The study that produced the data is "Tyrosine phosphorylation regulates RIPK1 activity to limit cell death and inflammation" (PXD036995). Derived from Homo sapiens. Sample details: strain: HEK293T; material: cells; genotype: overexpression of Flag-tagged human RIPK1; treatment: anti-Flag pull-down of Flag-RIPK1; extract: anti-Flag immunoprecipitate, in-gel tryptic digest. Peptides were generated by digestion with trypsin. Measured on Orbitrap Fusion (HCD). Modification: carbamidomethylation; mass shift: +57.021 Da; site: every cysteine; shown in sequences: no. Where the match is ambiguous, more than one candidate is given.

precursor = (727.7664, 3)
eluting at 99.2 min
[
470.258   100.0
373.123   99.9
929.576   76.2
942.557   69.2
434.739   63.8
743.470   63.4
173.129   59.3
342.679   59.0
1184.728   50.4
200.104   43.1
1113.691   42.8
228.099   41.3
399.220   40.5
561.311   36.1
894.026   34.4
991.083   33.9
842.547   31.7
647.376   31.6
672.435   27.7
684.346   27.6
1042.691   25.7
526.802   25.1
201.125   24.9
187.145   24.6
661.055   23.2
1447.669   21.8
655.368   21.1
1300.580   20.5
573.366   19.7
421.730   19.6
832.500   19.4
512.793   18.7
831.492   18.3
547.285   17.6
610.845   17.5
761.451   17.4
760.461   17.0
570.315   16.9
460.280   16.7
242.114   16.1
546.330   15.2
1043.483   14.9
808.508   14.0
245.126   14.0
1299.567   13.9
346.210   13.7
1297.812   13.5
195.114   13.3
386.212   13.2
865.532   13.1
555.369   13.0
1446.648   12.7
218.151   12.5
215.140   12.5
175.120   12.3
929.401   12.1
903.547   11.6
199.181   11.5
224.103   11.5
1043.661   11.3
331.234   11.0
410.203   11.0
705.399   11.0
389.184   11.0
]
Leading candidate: SLPPPSPAHLAALSVAVIELAK
Conf.: 99%
Also possible: nothing close
Precursor error: +9.4 ppm | From protein: Terminal uridylyltransferase 4 (TUT4, Q5TAX3) | Protein positions: 343-364 | Species: Homo sapiens
Explained peaks:
- 173.129: a2+
- 201.125: b2+
- 218.151: y2+
- 331.234: y3+
- 460.280: y4+
- 561.311: b6-H2O+
- 570.315: b12++
- 573.366: y5+
- 661.055: y20+++
- 672.435: y6+
- 743.470: y7+
- 842.547: y8+
- 894.026: y18++
- 929.576: y9+
- 942.557: y19++
- 991.083: y20++
- 1113.691: y11+
- 1184.728: y12+
- 1297.812: y13+
Likely interfering peptide: TLEEGHDFIQEFPGSPAFAALTSIAQK/4 at m/z 726.87, with b2+ 215.140, y3+ 346.210, y5+ 546.330, y6+ 647.376, y7+ 760.461, b8+ 929.401